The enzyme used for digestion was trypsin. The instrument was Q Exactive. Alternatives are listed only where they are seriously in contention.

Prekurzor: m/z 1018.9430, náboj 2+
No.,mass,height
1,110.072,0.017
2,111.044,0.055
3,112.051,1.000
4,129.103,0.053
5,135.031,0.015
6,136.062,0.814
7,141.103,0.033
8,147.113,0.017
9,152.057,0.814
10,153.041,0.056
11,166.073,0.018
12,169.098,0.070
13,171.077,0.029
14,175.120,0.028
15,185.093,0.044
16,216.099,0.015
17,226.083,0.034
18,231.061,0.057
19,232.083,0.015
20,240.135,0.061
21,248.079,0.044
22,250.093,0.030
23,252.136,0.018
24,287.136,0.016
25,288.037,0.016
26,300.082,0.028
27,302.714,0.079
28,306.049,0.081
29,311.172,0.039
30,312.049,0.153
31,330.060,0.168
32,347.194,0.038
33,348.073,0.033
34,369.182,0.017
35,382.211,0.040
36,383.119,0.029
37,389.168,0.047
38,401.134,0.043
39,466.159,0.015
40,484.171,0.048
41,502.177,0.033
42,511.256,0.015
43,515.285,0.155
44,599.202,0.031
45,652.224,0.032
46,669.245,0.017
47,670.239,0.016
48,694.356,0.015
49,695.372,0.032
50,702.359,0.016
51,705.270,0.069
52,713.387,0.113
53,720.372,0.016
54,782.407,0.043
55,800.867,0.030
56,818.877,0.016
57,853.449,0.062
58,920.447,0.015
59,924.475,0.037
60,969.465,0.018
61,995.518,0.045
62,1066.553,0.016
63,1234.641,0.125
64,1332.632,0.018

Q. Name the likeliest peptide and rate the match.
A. DDSTTNAPAAAAAS(ph)PTPAAEK
Assignment confidence: 0.98

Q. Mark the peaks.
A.
y1-H2O: 129.10
y1: 147.11
b2: 231.06
b3-H2O: 300.08
y3: 347.19
b4-H2O: 401.13
b5-H2O: 502.18
y5: 515.29
y7-H2O: 695.37
b7: 705.27
y7: 713.39
y8-H3PO4: 782.41
y17-H2O++: 800.87
y9-H3PO4: 853.45
y10-H3PO4: 924.48
y11-H3PO4: 995.52
y12-H3PO4: 1066.55
y14-H3PO4: 1234.64
y14: 1332.63

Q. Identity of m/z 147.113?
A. The peak at m/z 147.113 is assigned to y1, which represents the last residue (K), charge 1+.

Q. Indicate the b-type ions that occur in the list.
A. b2 and b7.

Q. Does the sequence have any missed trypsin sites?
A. Zero missed sites.